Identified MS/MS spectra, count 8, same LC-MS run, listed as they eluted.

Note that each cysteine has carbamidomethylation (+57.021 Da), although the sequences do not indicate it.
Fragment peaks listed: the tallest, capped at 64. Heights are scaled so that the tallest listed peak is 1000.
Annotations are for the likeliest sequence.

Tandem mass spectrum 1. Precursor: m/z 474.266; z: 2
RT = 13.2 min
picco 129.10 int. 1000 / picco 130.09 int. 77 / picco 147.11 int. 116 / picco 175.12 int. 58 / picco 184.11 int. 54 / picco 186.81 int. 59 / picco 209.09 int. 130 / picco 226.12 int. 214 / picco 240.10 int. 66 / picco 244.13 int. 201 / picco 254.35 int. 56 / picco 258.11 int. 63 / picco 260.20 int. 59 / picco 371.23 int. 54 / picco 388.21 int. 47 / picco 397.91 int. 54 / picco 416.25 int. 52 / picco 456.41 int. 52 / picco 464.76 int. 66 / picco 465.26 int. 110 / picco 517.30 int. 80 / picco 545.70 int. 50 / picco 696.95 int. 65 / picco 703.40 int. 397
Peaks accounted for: {"y1": 147.11, "y2": 260.20, "y4": 517.30, "y6": 703.40, "y7^2": 416.25, "b2": 244.13, "y1-H2O": 129.10, "y1-NH3": 130.09, "y3-NH3": 371.23, "b2-H2O": 226.12, "p-H2O^2": 464.76, "p-NH3^2": 465.26, "EQ-H2O internal": 240.10, "EQ internal": 258.11}
Best match: DKSVEQLK at M+1 (confidence 90%)
Modifications: none | Theoretical neutral mass: 945.5131 Da | Residues whose order the peaks leave open: S3-V4, E5-Q6

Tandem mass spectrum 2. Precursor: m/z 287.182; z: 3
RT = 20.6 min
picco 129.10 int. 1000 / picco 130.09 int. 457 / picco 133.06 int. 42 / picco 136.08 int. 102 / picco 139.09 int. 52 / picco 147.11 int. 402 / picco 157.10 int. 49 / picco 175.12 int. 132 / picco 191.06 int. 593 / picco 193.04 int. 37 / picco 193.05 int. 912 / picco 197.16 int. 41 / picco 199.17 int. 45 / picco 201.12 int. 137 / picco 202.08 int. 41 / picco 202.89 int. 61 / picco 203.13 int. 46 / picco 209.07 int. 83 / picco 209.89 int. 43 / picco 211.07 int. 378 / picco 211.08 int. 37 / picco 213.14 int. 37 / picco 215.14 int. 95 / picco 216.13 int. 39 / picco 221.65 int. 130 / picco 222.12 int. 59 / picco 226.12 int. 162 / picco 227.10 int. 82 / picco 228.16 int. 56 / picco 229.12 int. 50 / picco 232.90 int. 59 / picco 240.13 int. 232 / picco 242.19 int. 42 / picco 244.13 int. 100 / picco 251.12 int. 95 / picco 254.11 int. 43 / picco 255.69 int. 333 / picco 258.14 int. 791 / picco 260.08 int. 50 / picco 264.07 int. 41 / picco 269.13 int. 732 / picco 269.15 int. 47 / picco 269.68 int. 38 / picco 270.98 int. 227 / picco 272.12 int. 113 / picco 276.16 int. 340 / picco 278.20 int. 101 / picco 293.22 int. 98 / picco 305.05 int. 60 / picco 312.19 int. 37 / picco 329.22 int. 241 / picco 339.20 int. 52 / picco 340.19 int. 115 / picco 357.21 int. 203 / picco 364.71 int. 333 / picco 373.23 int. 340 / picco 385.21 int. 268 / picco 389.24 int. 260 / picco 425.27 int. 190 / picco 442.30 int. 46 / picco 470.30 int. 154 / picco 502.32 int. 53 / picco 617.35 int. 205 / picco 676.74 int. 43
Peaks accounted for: {"y1": 147.11, "y2": 276.16, "y3": 389.24, "y4": 502.32, "y5": 617.35, "y6^2": 373.23, "b2": 242.19, "b3": 357.21, "b4": 470.30, "y1-H2O": 129.10, "y1-NH3": 130.09, "y2-H2O": 258.14, "y6-NH3^2": 364.71, "b3-H2O": 339.20, "b3-NH3": 340.19, "a3": 329.22, "a4": 442.30}
Best match: IKDLLEK at M+1 (confidence 95%)
Modifications: none | Theoretical neutral mass: 857.5222 Da | Residues whose order the peaks leave open: none

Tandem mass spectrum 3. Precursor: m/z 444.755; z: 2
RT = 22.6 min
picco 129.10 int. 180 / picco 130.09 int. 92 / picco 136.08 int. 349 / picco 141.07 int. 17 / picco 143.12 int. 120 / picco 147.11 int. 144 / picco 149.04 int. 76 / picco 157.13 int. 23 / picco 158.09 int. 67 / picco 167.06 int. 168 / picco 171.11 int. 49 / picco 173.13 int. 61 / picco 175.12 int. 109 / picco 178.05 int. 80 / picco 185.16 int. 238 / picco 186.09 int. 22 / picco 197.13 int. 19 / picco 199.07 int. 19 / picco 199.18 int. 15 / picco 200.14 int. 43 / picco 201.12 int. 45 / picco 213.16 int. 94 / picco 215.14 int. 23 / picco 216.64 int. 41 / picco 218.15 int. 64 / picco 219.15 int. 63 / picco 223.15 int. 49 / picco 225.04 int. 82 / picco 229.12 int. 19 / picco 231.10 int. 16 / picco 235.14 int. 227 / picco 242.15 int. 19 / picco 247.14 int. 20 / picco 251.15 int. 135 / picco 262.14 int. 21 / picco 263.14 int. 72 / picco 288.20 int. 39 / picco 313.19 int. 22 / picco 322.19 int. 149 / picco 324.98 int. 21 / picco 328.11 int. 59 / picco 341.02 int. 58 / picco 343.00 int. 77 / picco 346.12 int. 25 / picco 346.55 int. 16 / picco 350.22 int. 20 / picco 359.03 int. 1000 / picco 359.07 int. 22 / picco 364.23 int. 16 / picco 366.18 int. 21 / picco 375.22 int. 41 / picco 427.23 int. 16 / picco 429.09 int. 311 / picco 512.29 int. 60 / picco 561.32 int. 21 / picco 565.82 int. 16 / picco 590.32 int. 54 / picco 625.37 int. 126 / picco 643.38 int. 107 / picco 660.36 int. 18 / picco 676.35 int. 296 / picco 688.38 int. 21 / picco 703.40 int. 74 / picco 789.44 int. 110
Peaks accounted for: {"y1": 147.11, "y2": 262.14, "y3": 375.22, "y4": 512.29, "y5": 625.37, "y5^2": 313.19, "b2": 263.14, "y1-H2O": 129.10, "y1-NH3": 130.09, "a2": 235.14, "VIH internal": 350.22, "IHI internal": 364.23, "HID internal": 366.18, "imm Y": 136.08}
Best match: YVIHIDK at M+1 (confidence 85%) / other (confidence 15%)
Modifications: none | Theoretical neutral mass: 886.4913 Da | Taxon: Dictyostelium discoideum | Residues whose order the peaks leave open: Y1-V2

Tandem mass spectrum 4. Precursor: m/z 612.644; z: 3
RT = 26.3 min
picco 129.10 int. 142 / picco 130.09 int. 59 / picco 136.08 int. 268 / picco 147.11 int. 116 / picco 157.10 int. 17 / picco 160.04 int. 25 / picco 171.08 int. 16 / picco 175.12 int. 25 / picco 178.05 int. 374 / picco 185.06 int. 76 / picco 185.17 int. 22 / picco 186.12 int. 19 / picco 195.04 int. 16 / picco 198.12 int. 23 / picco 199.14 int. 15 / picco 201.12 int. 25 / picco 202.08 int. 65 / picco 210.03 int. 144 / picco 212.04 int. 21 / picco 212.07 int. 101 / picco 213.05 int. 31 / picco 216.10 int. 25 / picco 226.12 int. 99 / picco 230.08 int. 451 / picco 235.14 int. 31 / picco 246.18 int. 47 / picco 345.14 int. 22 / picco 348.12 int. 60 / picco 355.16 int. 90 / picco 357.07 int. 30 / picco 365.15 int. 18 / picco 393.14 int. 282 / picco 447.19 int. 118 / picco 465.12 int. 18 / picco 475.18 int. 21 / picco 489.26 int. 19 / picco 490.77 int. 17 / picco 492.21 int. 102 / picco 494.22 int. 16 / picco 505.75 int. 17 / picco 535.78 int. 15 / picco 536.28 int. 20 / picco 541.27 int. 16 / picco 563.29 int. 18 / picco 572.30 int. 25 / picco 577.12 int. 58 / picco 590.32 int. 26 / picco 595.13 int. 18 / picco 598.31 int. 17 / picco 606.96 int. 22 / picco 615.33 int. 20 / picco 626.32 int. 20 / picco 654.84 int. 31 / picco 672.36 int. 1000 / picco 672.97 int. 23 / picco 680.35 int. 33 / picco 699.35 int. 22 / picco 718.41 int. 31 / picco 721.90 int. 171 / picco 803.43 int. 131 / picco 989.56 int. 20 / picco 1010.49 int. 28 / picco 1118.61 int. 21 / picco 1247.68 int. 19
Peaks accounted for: {"y1": 147.11, "y2": 246.18, "y4": 489.26, "y5": 590.32, "y6": 718.41, "y9": 989.56, "y10": 1118.61, "y12^2": 672.36, "y13^2": 721.90, "y14^2": 803.43, "b2": 230.08, "b3": 393.14, "b4": 492.21, "y1-H2O": 129.10, "y1-NH3": 130.09, "y5-H2O": 572.30, "y11-NH3^2": 615.33, "b2-H2O": 212.07, "b2-NH3": 213.05, "b4-NH3": 475.18, "a2": 202.08, "a3": 365.15, "PQ-CO internal": 198.12, "TN internal": 216.10, "PQ internal": 226.12, "QES internal": 345.14, "PQE internal": 355.16, "PQESAI internal": 626.32, "imm Y": 136.08}
Best match: DNYVPQESAIKTNEVK at M+1 (confidence 99%)
Modifications: none | Theoretical neutral mass: 1833.9109 Da | Taxon: Dictyostelium discoideum | Residues whose order the peaks leave open: D1-N2, P5-Q6, S8-I10, N13-E14

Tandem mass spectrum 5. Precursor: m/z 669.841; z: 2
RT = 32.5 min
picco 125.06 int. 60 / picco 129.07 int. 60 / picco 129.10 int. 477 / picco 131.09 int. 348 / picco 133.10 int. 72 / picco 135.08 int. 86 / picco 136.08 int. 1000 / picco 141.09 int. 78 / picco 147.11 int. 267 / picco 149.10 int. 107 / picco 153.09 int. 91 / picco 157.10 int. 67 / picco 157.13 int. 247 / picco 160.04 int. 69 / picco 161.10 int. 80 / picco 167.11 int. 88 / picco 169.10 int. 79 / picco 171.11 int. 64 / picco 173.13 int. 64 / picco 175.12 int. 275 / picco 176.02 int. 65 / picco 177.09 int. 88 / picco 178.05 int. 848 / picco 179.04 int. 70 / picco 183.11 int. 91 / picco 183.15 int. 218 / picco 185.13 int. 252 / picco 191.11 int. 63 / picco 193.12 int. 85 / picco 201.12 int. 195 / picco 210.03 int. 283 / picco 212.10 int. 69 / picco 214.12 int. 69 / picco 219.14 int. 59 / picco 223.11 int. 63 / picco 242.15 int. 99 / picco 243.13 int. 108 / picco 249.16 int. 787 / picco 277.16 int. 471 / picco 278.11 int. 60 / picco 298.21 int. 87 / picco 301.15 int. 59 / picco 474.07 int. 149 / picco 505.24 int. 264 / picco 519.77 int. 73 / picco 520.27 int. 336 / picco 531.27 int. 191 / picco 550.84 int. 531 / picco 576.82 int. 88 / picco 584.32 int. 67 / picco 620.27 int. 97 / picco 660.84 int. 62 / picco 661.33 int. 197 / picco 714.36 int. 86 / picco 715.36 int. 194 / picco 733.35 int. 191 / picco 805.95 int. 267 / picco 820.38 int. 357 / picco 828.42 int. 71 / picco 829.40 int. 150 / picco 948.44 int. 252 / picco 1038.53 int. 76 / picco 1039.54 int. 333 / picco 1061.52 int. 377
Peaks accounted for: {"y1": 175.12, "y4": 505.24, "y5": 620.27, "y6": 733.35, "y7": 820.38, "y8": 948.44, "y9": 1061.52, "y9^2": 531.27, "b2": 277.16, "a2": 249.16, "imm Y": 136.08}
Best match: YILQSLDSNER at M+1 (confidence 99%)
Modifications: none | Theoretical neutral mass: 1336.6623 Da | Taxon: Dictyostelium discoideum | Residues whose order the peaks leave open: Y1-I2, S8-E10

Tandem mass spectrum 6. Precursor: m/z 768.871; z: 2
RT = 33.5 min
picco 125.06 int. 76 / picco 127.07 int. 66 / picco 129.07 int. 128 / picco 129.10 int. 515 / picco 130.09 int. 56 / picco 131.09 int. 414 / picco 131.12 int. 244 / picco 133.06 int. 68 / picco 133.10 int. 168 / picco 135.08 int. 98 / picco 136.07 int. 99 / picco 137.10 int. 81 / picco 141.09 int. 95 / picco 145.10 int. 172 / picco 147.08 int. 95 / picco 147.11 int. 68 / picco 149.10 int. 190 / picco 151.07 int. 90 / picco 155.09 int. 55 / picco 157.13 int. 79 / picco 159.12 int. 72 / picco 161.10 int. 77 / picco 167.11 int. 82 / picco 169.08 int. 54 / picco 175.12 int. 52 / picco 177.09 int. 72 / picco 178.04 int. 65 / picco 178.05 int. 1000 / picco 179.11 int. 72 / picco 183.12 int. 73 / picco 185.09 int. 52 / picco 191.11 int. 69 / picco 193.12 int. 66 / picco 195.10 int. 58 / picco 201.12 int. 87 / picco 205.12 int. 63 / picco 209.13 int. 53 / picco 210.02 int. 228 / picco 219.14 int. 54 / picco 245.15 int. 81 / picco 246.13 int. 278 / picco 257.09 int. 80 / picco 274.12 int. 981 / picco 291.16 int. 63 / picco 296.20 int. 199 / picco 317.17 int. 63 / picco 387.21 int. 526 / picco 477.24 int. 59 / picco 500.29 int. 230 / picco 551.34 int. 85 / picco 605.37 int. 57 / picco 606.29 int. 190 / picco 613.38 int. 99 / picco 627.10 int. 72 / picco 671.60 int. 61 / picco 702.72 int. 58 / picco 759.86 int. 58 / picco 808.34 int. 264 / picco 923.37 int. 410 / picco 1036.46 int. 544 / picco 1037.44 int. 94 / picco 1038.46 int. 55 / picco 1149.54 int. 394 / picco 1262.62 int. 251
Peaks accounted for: {"y1": 175.12, "y4": 477.24, "y5": 606.29, "y7": 808.34, "y8": 923.37, "y9": 1036.46, "y10": 1149.54, "y11": 1262.62, "b2": 274.12, "b3": 387.21, "b4": 500.29, "b5": 613.38, "a2": 246.13, "p-NH3^2": 759.86}
Best match: ICIIIDSDESTNR at M+1 (confidence 99%)
Modifications: only the fixed ones | Theoretical neutral mass: 1534.7297 Da | Taxon: Dictyostelium discoideum | Residues whose order the peaks leave open: I1-C2, S7-D8, S10-N12

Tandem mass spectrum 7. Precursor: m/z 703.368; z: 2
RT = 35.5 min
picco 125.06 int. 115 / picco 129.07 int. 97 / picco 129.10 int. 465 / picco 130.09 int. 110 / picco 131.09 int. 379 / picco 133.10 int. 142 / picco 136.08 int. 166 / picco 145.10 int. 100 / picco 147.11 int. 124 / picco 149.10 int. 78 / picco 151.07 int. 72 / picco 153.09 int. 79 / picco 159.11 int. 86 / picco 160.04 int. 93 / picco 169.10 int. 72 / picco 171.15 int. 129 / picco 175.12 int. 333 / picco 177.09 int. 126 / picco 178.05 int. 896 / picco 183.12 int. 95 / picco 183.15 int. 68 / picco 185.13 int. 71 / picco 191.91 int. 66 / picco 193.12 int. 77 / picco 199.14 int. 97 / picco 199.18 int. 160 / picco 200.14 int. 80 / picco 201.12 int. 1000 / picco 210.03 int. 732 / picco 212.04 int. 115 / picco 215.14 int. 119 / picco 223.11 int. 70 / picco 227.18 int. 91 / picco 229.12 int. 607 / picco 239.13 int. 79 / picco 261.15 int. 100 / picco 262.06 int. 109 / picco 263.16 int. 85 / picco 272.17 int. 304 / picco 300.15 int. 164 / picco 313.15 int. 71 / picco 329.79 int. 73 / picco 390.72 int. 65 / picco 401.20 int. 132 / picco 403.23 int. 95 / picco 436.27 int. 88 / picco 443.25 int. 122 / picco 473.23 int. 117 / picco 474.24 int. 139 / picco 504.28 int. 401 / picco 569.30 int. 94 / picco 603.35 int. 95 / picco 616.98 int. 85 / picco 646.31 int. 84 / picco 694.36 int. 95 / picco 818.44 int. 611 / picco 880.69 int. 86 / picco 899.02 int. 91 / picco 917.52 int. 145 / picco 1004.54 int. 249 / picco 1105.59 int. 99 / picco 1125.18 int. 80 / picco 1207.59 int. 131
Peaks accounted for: {"y1": 147.11, "y4": 403.23, "y5": 504.28, "y6": 603.35, "y8": 818.44, "y9": 917.52, "y10": 1004.54, "y11": 1105.59, "b2": 229.12, "b3": 300.15, "b4": 401.20, "y1-H2O": 129.10, "y1-NH3": 130.09, "y2-H2O": 200.14, "b6-H2O": 569.30, "a2": 201.12, "p-NH3^2": 694.36}
Best match: DLATSVSQVTNAAK at M+1 (confidence 99%)
Modifications: none | Theoretical neutral mass: 1403.7256 Da | Taxon: Dictyostelium discoideum | Residues whose order the peaks leave open: D1-L2, S7-Q8, N11-A13

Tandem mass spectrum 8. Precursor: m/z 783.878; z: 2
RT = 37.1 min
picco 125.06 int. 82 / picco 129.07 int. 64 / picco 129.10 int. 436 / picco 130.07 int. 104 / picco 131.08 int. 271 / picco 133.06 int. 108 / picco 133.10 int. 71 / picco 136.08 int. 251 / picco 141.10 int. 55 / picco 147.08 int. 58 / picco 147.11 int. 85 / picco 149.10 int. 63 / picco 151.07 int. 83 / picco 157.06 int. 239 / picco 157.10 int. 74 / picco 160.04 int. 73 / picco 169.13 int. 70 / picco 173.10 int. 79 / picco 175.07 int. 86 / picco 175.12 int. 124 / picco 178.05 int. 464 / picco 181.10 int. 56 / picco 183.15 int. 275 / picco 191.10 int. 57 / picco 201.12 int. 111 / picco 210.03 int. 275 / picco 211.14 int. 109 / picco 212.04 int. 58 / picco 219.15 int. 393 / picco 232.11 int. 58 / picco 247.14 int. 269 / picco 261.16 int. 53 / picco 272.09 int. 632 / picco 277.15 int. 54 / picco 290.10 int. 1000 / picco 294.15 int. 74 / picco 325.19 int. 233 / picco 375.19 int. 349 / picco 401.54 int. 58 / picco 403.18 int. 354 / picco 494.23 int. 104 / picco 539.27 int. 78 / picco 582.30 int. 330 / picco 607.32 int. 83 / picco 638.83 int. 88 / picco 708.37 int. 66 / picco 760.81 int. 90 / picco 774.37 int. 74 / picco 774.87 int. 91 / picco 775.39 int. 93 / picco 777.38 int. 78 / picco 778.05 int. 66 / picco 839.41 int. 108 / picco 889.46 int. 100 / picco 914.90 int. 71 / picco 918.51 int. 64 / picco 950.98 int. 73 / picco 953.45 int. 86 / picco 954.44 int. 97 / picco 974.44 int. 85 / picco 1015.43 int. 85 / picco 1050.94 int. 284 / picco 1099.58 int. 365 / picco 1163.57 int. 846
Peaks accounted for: {"y1": 147.11, "y2": 294.15, "y4": 494.23, "y5": 607.32, "y6": 708.37, "y7": 839.41, "y8": 953.45, "y10": 1163.57, "y10^2": 582.30, "y11^2": 638.83, "b2": 175.07, "b3": 290.10, "b4": 403.18, "y1-H2O": 129.10, "y10-CH4SO": 1099.58, "b2-H2O": 157.06, "b3-H2O": 272.09, "a2": 147.08, "a4": 375.19, "p-H2O^2": 774.37, "p-NH3^2": 774.87, "LP-CO internal": 183.15, "LP internal": 211.14, "PIN internal": 325.19, "y8 iso1": 954.44}
Best match: SSDLPINMTIEAM(ox)K at M+1 (confidence 90%)
Modifications: oxidation on M13 | Theoretical neutral mass: 1564.7477 Da | Taxon: Dictyostelium discoideum | Residues whose order the peaks leave open: P5-I6, E11-A12

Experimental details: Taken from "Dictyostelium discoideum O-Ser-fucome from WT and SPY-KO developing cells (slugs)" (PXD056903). Derived from Dictyostelium discoideum. O-fucosylated proteins of Dictyostelium discoideum slugs were captured by immunoprecipitation with anti-O-Ser-fucose antibodies. Wild-type AX3 was compared with a spy knockout lacking the O-fucosyltransferase, using three biological replicates with three technical replicates each. Experimental condition: strain: AX3; genotype: wild type; treatment: immunoprecipitation with anti-O-Ser-fucose antibody; extract: anti-FOS immunoprecipitate. Peptides were produced with trypsin as the protease. For these measurements the instrument was Q Exactive Plus and fragmentation was done by HCD.